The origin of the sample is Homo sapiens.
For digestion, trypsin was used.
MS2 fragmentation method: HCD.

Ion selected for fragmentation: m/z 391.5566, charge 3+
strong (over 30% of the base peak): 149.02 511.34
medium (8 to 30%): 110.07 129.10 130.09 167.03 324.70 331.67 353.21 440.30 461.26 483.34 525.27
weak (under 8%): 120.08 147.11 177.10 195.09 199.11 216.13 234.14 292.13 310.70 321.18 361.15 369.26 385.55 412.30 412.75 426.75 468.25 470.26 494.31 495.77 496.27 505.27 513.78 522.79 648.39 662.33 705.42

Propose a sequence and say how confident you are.
* RVIAAHGFSSK - 99%

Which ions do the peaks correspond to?
110.07 [Imm-H], 120.08 [Imm-F], 129.10 [y1-H2O], 130.09 [y1-NH3], 147.11 [y1], 195.09 [internal HG], 216.13 [y2-H2O], 234.14 [y2], 292.13 [internal GFS], 321.18 [y3], 324.70 [b6^2], 331.67 [y6^2], 353.21 [b7^2], 369.26 [b3], 385.55 [precursor-H2O^3], 412.30 [a4], 426.75 [b8^2], 440.30 [b4], 461.26 [b9-H2O^2], 468.25 [y4], 470.26 [b9^2], 483.34 [a5], 494.31 [b5-NH3], 511.34 [b5], 513.78 [b10^2], 525.27 [y5], 648.39 [b6], 662.33 [y6], 705.42 [b7]

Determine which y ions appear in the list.
y1, y2, y3, y4, y5 and y6.

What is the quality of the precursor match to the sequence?
By calculation the m/z is 391.5560, which means an error of +1.5 ppm.